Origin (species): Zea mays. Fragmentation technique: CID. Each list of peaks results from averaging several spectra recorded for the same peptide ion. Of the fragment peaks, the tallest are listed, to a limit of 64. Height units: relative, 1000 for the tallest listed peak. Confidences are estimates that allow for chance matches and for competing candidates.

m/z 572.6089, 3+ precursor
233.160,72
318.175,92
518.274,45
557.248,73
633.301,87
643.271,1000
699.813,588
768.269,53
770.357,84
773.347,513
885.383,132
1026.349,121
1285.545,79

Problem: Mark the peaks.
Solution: y11^2 at 643.271, y12^2 at 699.813, y13^2 at 773.347, y7 at 885.383, b3 at 318.175, y5 at 633.301, y6 at 770.357, y11 at 1285.545, y9^2 at 557.248, y4 at 518.274

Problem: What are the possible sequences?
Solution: GLFLGDDLDHDEEIK - 99%

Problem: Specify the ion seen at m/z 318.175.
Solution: Assignment for m/z 318.175: b3, i.e. the first 3 residues (GLF), charge 1+.

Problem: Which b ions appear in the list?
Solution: b3.

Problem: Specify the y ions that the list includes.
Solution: y4, y5, y6, y7, y9, y11, y12 and y13.

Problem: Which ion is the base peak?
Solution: m/z 643.271 represents y11^2, namely the last 11 residues (GDDLDHDEEIK), charge 2+.